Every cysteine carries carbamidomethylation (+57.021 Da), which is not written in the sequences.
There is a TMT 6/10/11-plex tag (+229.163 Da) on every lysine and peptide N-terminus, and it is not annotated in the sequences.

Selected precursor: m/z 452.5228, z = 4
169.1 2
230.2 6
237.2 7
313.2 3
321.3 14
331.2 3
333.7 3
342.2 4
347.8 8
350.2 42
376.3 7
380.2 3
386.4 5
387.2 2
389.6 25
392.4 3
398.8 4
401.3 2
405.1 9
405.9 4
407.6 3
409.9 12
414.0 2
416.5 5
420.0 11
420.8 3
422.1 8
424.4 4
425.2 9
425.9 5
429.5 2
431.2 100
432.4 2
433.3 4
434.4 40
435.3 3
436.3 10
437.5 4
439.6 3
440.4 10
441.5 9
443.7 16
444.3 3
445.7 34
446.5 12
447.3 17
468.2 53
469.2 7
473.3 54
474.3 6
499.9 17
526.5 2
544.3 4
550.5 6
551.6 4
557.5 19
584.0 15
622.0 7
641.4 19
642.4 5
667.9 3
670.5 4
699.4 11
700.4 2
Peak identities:
y4(2+)	321.3
b1	331.2
b4(2+)	347.8
y1	376.3
b6(3+)	389.6
b5(2+)	405.1
b8(3+)	445.7
b2	468.2
b2+i	469.2
y2	473.3
y2+i	474.3
y5(2+)	499.9
y3	544.3
y6(2+)	557.5
b6(2+)	584.0
y4	641.4
y4+i	642.4
Plausible peptides:
* THPEDKPAPK (prob. 99%)
Chemical formula: C73[13C]12H138N17[15N]3O22 | Calculated mass: 1806.0608 Da | Precursor error: +0.7 ppm | Matched intensity: 41% | Backbone bonds with an ion: 8 of 9 | Source protein: 5'-3' exoribonuclease 2 (XRN2, Q9H0D6) | Position in protein: 63-72 | Residues the ladder does not order: P3-E4

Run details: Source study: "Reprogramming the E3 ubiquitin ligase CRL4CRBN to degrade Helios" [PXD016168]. Organism of origin: Homo sapiens. Recorded for this sample: run type: fraction series; strain: Jurkat; material: cells; health: T-cell acute lymphoblastic leukemia cell line; time: 4 hours; tmt channels: vehicle (DMSO) x3, ALV1 1 µM, ALV2 1 µM; fraction: 6. The digest was prepared with trypsin. The instrument in this experiment was Orbitrap Fusion Lumos; ions were fragmented by CID. Fragments were measured at unit resolution, so match them within 0.5 m/z.